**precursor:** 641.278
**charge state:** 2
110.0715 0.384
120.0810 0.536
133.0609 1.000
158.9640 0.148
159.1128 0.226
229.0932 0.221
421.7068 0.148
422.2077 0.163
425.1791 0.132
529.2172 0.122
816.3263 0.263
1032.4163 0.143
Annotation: y1 (133.0609); b2 (229.0932); b4 (529.2172); b7 (816.3263); b9-H2O (1032.4163); internal-HSEA (425.1791); imm H (110.0715); imm F (120.0810)
Plausible peptides:
#1 NNYHSEAFSVN [0.90]
Calculated monoisotopic mass: 1280.5422 Da; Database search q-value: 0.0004; Observed mass: 1280.541 Da; Peptide ends: one end was not made by the enzyme

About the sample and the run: Material from Rattus norvegicus was analysed. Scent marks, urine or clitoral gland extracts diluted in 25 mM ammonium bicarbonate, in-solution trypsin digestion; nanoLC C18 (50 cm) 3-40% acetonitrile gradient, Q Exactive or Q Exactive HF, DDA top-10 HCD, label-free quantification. The sample: method: nanoLC-MS/MS, data-dependent acquisition, label-free. Proteolysis was carried out with trypsin.